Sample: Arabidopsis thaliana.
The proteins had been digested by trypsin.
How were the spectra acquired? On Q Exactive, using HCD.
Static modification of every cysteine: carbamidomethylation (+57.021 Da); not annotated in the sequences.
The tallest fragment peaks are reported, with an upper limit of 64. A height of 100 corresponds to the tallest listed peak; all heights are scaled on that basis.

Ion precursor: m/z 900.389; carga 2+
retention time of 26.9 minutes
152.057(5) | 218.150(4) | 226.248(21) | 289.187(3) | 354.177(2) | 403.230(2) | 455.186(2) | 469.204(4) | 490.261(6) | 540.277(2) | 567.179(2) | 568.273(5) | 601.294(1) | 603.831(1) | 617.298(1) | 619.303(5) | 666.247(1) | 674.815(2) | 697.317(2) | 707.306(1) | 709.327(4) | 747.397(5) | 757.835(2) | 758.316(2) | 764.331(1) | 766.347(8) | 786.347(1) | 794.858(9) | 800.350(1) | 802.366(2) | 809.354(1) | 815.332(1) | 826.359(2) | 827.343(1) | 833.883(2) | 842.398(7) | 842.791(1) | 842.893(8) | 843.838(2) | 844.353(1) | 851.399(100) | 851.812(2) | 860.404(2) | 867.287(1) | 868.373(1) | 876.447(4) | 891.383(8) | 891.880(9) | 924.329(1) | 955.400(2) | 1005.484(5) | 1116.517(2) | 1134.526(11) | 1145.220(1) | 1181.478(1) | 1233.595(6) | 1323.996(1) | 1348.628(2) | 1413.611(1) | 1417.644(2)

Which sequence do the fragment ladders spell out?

Charge 2+ and m/z 900.389 put the neutral mass of the precursor at 1798.763 Da.

From the C-terminus, the y series, with water plus one proton (19.018) as its origin:
y2 218.150: +199.132 = a gap that could be A + K
y3 289.187: +71.037 = A
y4 403.230: +114.043 = N
y5 490.261: +87.031 = S
y6 619.303: +129.042 = E
y7 747.397: +128.094 = K
y8 876.447: +129.050 = E
y9 1005.484: +129.037 = E
y10 1134.526: +129.042 = E
y11 1233.595: +99.069 = V
y12 1348.628: +115.033 = D
Between the last y ion and the whole peptide (MH+): 451.14 = a gap, left open

Starting from a proton (1.007), the b series reads from the N-terminus:
b ion 567.179: +566.172 = a gap, left open
b ion 666.247: +99.068 = V
b ion 924.329: +258.082 = a mass that would fit E + E
b ion 1181.478: +257.149 = a gap that could be E + K, or R + T

These singly charged ions give only part of the sequence: (451.14 Da)DVEEEKESNA(199.132 Da).

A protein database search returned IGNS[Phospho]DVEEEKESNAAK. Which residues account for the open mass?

Gap 451.14 -> IGNS[Phospho] (451.147)
Gap 199.132 -> AK (199.132)
The whole peptide comes to 1798.762 Da, against 1798.763 measured.

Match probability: 0.99
Labelled peaks: 218.150 (y2), 289.187 (y3), 354.177 (b4-H3PO4), 403.230 (y4), 469.204 (b5-H3PO4), 490.261 (y5), 567.179 (b5), 568.273 (b6-H3PO4), 601.294 (y6-H2O), 617.298 (y11++), 619.303 (y6), 666.247 (b6), 674.815 (y12++), 697.317 (b7-H3PO4), 707.306 (b13-H3PO4++), 709.327 (y13-H3PO4++), 747.397 (y7), 758.316 (y13++), 766.347 (y14-H3PO4++), 794.858 (y15-H3PO4++), 815.332 (y14++), 826.359 (b8-H3PO4), 827.343 (b15++), 843.838 (y15++), 851.399 (parent-H3PO4++), 876.447 (y8), 891.383 (parent-H2O++), 891.880 (parent-NH3++), 924.329 (b8), 955.400 (b9-H3PO4), 1005.484 (y9), 1116.517 (y10-H2O), 1134.526 (y10), 1181.478 (b10), 1233.595 (y11), 1348.628 (y12), 1413.611 (b13-H3PO4), 1417.644 (y13-H3PO4)